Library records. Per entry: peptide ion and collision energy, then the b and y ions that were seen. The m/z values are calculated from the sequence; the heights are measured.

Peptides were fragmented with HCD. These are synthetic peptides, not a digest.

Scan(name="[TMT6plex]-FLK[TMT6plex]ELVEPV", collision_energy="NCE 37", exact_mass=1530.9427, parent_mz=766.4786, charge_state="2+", x=np.array([118.086, 215.139, 377.239, 488.815, 490.323, 545.357, 594.891, 659.413, 707.939, 847.581, 976.623, 1042.635, 1089.707, 1155.719, 1188.776, 1317.818]), intensity=np.array([5, 54, 11, 56, 6, 80, 66, 100, 9, 3, 11, 2, 12, 1, 10, 9]), assignment=["y1+", "y2+", "b1+", "b4++", "b2+", "b5++", "b6++", "b7++", "b8++", "b3+", "b4+", "y7+", "b5+", "y8+", "b6+", "b7+"])

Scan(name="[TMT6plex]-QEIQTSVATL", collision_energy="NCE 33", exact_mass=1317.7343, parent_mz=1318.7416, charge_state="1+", x=np.array([358.229, 487.271, 600.355, 728.414, 829.462, 916.494, 1015.562, 1086.599, 1187.647]), intensity=np.array([37, 100, 63, 58, 29, 40, 20, 12, 4]), assignment=["b1+", "b2+", "b3+", "b4+", "b5+", "b6+", "b7+", "b8+", "b9+"])

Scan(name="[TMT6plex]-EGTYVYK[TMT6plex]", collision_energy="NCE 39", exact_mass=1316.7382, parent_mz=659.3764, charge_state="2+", x=np.array([359.213, 376.276, 416.234, 517.282, 539.339, 638.407, 680.345, 779.414, 801.471, 902.518, 942.477, 959.540]), intensity=np.array([71, 78, 29, 52, 100, 42, 85, 71, 28, 10, 25, 37]), assignment=["b1+", "y1+", "b2+", "b3+", "y2+", "y3+", "b4+", "b5+", "y4+", "y5+", "b6+", "y6+"])

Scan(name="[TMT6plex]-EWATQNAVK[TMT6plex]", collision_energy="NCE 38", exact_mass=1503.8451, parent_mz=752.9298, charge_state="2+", x=np.array([359.213, 376.276, 475.344, 545.292, 546.381, 616.329, 660.424, 717.377, 788.483, 845.435, 889.530, 959.478, 960.568, 1030.516, 1129.584, 1146.647]), intensity=np.array([100, 99, 36, 54, 27, 48, 34, 25, 17, 18, 22, 20, 20, 23, 15, 16]), assignment=["b1+", "y1+", "y2+", "b2+", "y3+", "b3+", "y4+", "b4+", "y5+", "b5+", "y6+", "b6+", "y7+", "b7+", "b8+", "y8+"])

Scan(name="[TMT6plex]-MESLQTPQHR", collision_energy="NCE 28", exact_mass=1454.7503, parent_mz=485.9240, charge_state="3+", x=np.array([175.119, 269.148, 312.178, 319.672, 361.211, 383.701, 440.236, 490.253, 537.289, 577.285, 638.337, 641.327, 690.369, 766.395, 818.428, 919.476]), intensity=np.array([12, 32, 9, 10, 4, 2, 9, 15, 100, 67, 35, 2, 42, 12, 19, 4]), assignment=["y1+", "y4++", "y2+", "y5++", "b1+", "y6++", "y3+", "b2+", "y4+", "b3+", "y5+", "b9++", "b4+", "y6+", "b5+", "b6+"])

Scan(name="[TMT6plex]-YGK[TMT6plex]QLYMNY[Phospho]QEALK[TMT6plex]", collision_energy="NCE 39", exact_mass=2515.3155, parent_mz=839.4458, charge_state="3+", x=np.array([376.276, 393.234, 404.260, 450.255, 468.289, 489.360, 524.831, 560.397, 606.363, 671.883, 689.440, 728.905, 817.498, 850.420, 914.449, 935.571, 978.970, 1014.489, 1048.656, 1060.528, 1062.552, 1174.571, 1211.719, 1305.611, 1342.759, 1468.674]), intensity=np.array([100, 18, 13, 4, 55, 45, 67, 60, 86, 37, 40, 61, 23, 14, 11, 11, 13, 6, 8, 9, 4, 6, 7, 7, 2, 3]), assignment=["y1+", "b1+", "b3++", "b2+", "b4++", "y2+", "b5++", "y3+", "b6++", "b7++", "y4+", "b8++", "y5+", "b9++", "b10++", "b4+", "b11++", "b12++", "b5+", "y6+", "y13++", "y7+", "b6+", "y8+", "b7+", "y9+"])

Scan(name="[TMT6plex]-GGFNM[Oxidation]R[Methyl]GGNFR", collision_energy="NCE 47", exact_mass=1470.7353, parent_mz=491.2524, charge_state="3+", x=np.array([175.119, 287.192, 322.187, 344.213, 360.699, 436.230, 491.282, 493.252, 550.273, 605.324]), intensity=np.array([100, 23, 16, 94, 15, 10, 77, 25, 100, 58]), assignment=["y1+", "b1+", "y2+", "b2+", "y6++", "y3+", "b3+", "y4+", "y5+", "b4+"])

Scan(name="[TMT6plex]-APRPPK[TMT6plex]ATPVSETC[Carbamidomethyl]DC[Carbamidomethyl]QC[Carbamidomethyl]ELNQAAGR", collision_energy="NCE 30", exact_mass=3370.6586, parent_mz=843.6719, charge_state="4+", x=np.array([175.119, 232.140, 277.684, 301.207, 303.178, 374.215, 491.982, 502.273, 509.740, 520.992, 564.007, 573.770, 597.689, 616.316, 639.408, 651.033, 653.785, 689.375, 729.400, 737.469, 742.719, 780.985, 785.405, 838.748, 841.838, 845.506, 858.443, 881.763, 896.030, 919.457, 957.471, 976.045, 1000.158, 1018.473, 1023.837, 1024.493, 1033.559, 1047.516, 1066.523, 1113.574, 1146.532, 1177.604, 1306.563, 1322.140, 1378.682, 1421.590, 1581.620]), intensity=np.array([8, 49, 3, 5, 49, 46, 5, 30, 8, 5, 24, 5, 30, 73, 5, 24, 5, 92, 59, 14, 59, 11, 78, 32, 3, 43, 57, 73, 30, 38, 27, 11, 30, 100, 30, 35, 49, 14, 5, 16, 32, 16, 16, 5, 3, 16, 8]), assignment=["y1+", "y2+", "b3++", "b1+", "y3+", "y4+", "b10+++", "y5+", "y9++", "b11+++", "b12+++", "y10++", "b13+++", "y6+", "b8++", "b14+++", "y11++", "b15+++", "y7+", "b10++", "b16+++", "b11++", "b17+++", "b18+++", "y14++", "b12++", "y8+", "b19+++", "b13++", "b20+++", "b21+++", "b14++", "b22+++", "y9+", "b23+++", "y25+++", "b15++", "b24+++", "b25+++", "b16++", "y10+", "b17++", "y11+", "b19++", "b20++", "y12+", "y13+"])